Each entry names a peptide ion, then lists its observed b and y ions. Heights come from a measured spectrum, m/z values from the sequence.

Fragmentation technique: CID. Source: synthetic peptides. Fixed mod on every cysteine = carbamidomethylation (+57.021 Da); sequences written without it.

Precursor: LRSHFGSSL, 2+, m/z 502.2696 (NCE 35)
219.134:12 [y2] / 247.645:6 [b4++] / 270.192:9 [b2] / 306.166:3 [y3] / 321.180:6 [b5++]
349.690:28 [b6++] / 357.224:9 [b3] / 363.187:2 [y4] / 393.206:57 [b7++] / 436.722:74 [b8++]
445.728:48 [y8++] / 494.283:100 [b4] / 510.256:9 [y5] / 641.352:44 [b5] / 647.315:5 [y6]
698.373:19 [b6] / 734.347:10 [y7] / 785.405:11 [b7] / 872.437:10 [b8] / 890.448:2 [y8]

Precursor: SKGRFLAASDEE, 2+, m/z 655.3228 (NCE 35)
216.134:3 [b2] / 277.103:5 [y2] / 345.208:4 [b6++] / 380.727:2 [b7++] / 392.130:3 [y3]
416.245:8 [b8++] / 429.257:6 [b4] / 459.761:6 [b9++] / 479.162:19 [y4] / 517.275:41 [b10++]
519.249:2 [y9++] / 547.759:7 [y10++] / 550.199:18 [y5] / 576.325:12 [b5] / 581.796:100 [b11++]
621.236:19 [y6] / 689.409:34 [b6] / 734.320:4 [y7] / 760.446:43 [b7] / 831.484:58 [b8]
881.389:3 [y8] / 918.516:10 [b9] / 1033.542:35 [b10] / 1037.490:3 [y9] / 1094.511:22 [y10]
1162.585:6 [b11]

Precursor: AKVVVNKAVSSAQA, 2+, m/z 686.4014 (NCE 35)
200.139:9 [b2] / 218.114:6 [y2] / 289.151:5 [y3] / 299.208:8 [b3] / 370.245:3 [b7++]
376.183:4 [y4] / 381.211:2 [y8++] / 398.276:15 [b4] / 455.298:2 [b9++] / 463.215:17 [y5]
487.767:2 [y10++] / 497.345:19 [b5] / 498.814:2 [b10++] / 537.301:1 [y11++] / 542.330:4 [b11++]
562.283:8 [y6] / 577.848:15 [b12++] / 586.835:20 [y12++] / 611.388:8 [b6] / 633.320:29 [y7]
641.878:100 [b13++] / 650.883:12 [y13++] / 739.482:13 [b7] / 761.415:8 [y8] / 810.520:14 [b8]
875.458:27 [y9] / 909.588:78 [b9] / 974.527:26 [y10] / 996.620:20 [b10] / 1073.595:27 [y11]
1083.652:14 [b11] / 1154.689:40 [b12] / 1172.663:22 [y12]

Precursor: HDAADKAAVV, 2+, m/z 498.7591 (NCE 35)
217.155:5 [y2] / 253.093:19 [b2] / 324.130:4 [b3] / 355.167:5 [b7++] / 390.685:14 [b8++]
395.167:7 [b4] / 440.220:100 [b9++] / 487.324:3 [y5] / 510.194:10 [b5] / 602.351:2 [y6]
638.289:6 [b6] / 673.388:6 [y7] / 709.326:3 [b7] / 744.425:18 [y8] / 780.363:11 [b8]
859.452:9 [y9] / 879.432:2 [b9]

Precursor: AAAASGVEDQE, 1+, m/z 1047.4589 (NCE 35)
391.146:1 [y3] / 429.209:3 [b6] / 520.189:7 [y4] / 528.278:34 [b7] / 619.257:8 [y5]
657.320:32 [b8] / 676.278:22 [y6] / 763.310:58 [y7] / 772.347:62 [b9] / 834.348:54 [y8]
900.406:100 [b10] / 905.385:53 [y9] / 976.422:2 [y10]

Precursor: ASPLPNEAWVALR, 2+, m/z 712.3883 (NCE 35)
359.240:3 [y3] / 369.213:6 [b4] / 458.309:3 [y4] / 528.285:28 [y9++] / 633.354:100 [y11++]
644.388:3 [y5] / 676.870:5 [y12++] / 715.425:2 [y6] / 844.468:1 [y7] / 958.510:2 [y8]
966.468:1 [b9] / 1055.563:48 [y9] / 1065.536:2 [b10] / 1168.647:2 [y10] / 1265.700:2 [y11]

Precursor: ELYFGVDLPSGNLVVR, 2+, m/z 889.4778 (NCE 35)
274.187:1 [y2] / 373.256:2 [y3] / 406.197:3 [b3] / 486.340:2 [y4] / 535.304:4 [y10++]
553.266:2 [b4] / 600.383:2 [y5] / 610.287:2 [b5] / 613.349:2 [y12++] / 657.404:5 [y6]
686.883:9 [y13++] / 709.356:12 [b6] / 744.436:4 [y7] / 768.414:11 [y14++] / 824.383:12 [b7]
841.489:100 [y8] / 937.467:30 [b8] / 954.573:16 [y9] / 1034.519:2 [b9] / 1069.600:39 [y10]
1168.668:7 [y11] / 1178.573:2 [b11] / 1225.690:20 [y12] / 1292.616:1 [b12] / 1372.758:7 [y13]
1405.700:2 [b13] / 1504.768:3 [b14] / 1535.822:2 [y14] / 1603.837:2 [b15]